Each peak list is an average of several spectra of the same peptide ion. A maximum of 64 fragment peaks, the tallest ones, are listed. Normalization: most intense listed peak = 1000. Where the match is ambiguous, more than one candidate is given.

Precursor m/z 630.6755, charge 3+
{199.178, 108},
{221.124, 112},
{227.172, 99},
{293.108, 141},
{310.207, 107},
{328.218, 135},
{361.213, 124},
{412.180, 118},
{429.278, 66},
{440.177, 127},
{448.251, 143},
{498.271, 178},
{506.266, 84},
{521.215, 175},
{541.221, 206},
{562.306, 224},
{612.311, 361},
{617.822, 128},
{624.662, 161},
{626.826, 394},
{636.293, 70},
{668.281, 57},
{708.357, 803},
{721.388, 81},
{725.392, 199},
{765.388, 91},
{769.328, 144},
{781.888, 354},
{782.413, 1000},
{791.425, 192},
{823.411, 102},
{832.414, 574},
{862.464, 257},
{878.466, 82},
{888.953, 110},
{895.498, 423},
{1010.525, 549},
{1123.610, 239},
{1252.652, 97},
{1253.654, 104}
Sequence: LLTFYELDLGLNHVSR
Reliability: 0.99
Lower-ranked matches: none
Molecular formula: C87H136N22O25
Calculated monoisotopic mass: 1889.0047 Da
Bond coverage: 13 of 15
Order not shown by the fragments: V14-R16
Explained peaks: 199.18 = a(2); 227.17 = b(2); 293.11 = internal YE; 310.21 = b(3)-H2O; 328.22 = b(3); 361.21 = y(3); 412.18 = internal TFY; 440.18 = internal FYE; 448.25 = y(8) 2+; 498.27 = y(4); 521.22 = internal YELD; 541.22 = internal TFYE; 562.31 = y(10) 2+; 612.31 = y(5); 617.82 = y(11)-H2O 2+; 624.66 = precursor-H2O 3+; 626.83 = y(11) 2+; 708.36 = y(12) 2+; 725.39 = y(6); 765.39 = b(13) 2+; 781.89 = y(13) 2+; 782.41 = y(7); 823.41 = y(14)-H2O 2+; 832.41 = y(14) 2+; 862.46 = b(7)-H2O; 878.47 = y(8)-NH3; 888.95 = y(15) 2+; 895.50 = y(8); 1010.53 = y(9); 1123.61 = y(10); 1252.65 = y(11); 1253.65 = y(11) isotope

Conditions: The material is from Zea mays. Fragmentation was carried out by CID.